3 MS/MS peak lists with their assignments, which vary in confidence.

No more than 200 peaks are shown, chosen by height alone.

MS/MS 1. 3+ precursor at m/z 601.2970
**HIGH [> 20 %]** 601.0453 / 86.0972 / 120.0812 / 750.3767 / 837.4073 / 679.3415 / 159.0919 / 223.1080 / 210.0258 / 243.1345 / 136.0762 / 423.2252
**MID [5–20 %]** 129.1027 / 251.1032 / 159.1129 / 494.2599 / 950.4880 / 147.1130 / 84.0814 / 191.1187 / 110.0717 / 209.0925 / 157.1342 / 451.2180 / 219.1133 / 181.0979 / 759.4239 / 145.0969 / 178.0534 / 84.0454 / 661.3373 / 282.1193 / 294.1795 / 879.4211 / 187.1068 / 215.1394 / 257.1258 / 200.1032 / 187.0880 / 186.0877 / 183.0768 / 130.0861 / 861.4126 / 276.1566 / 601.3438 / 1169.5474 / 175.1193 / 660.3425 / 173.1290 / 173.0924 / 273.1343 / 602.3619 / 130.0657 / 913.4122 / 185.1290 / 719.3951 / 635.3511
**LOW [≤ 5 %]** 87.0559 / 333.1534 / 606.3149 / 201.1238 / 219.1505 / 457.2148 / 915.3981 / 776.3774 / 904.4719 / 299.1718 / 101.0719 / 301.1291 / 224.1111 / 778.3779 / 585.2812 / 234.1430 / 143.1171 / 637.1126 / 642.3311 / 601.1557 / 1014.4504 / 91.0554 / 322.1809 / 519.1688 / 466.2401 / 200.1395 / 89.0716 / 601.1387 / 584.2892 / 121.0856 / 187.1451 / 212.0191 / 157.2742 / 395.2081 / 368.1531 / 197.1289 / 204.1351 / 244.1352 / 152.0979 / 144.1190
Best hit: not identified

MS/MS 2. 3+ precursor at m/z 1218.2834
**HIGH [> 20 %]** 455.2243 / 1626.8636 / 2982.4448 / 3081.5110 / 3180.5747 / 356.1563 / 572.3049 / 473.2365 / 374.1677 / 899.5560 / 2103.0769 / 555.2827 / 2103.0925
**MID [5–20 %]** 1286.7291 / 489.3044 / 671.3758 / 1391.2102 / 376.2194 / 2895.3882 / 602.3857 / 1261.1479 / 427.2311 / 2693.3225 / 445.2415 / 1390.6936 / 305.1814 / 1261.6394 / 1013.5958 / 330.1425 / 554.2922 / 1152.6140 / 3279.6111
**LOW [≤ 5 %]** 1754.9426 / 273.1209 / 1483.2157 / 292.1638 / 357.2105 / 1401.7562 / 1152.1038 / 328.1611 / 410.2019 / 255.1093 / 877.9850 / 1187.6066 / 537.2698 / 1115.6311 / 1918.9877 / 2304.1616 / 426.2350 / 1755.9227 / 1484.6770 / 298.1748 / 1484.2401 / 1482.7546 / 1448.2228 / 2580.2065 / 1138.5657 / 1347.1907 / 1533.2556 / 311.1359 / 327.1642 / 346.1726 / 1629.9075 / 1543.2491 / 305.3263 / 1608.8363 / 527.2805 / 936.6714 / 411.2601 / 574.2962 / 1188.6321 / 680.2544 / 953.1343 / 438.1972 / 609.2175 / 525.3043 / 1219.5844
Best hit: (cam)-ASGTVVVSDSGDFASIGQYKPQDATTNPSLILAASK [70%] / something unlisted [30%]
Fragment ions: 255.1093: b3-H2O; 273.1209: b3; 292.1638: int YK; 298.1748: int PSL; 305.1814: y3; 346.1726: a4; 356.1563: b4-H2O; 357.2105: int GTVV; 374.1677: b4; 376.2194: y4; 411.2601: int PSLI; 445.2415: a5; 455.2243: b5-H2O; 473.2365: b5; 489.3044: y5; 554.2922: b6-H2O; 572.3049: b6; 602.3857: y6; 671.3758: b7; 877.9850: y17 2+; 899.5560: y9; 1013.5958: y10; 1152.1038: y22 2+; 1152.6140: y22 2+ M+1; 1261.1479: y24 2+; 1261.6394: y24 2+ M+1; 1286.7291: y13; 1347.1907: y26 2+; 1390.6936: y27 2+; 1401.7562: y14; 1448.2228: y28 2+; 1482.7546: y29-H2O 2+; 1483.2157: y29-NH3 2+; 1608.8363: y16-H2O; 1626.8636: y16; 1754.9426: y17; 2103.0925: y20; 2693.3225: y26; 2895.3882: y28; 2982.4448: y29; 3081.5110: y30; 3180.5747: y31; 3279.6111: y32

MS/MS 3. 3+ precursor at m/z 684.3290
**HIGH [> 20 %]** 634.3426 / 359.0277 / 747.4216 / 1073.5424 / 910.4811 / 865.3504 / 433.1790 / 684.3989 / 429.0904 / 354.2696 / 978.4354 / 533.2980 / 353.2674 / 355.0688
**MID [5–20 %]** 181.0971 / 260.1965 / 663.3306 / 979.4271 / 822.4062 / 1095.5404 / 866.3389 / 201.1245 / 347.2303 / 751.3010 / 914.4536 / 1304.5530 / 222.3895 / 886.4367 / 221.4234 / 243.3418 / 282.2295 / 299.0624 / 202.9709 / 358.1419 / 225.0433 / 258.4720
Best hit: M(ox)PEVQQNIYYITGESLK + a sodium ion in place of a proton (+21.982 Da) (site open) [90%]
Fragment ions: 181.0971: b2-CH4SO; 201.1245: int SL; 260.1965: y2; 347.2303: y3; 533.2980: y5; 634.3426: y6; 747.4216: y7; 751.3010: b6; 865.3504: b7; 910.4811: y8; 978.4354: b8; 1073.5424: y9; 1304.5530: b10

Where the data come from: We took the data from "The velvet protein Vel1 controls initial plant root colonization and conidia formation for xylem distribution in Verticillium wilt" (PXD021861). Sample from Verticillium dahliae JR2. Digestion was done with trypsin. These spectra were measured on Q Exactive HF. Fragment m/z values are singly charged equivalents where a charge could be assigned, and as recorded otherwise.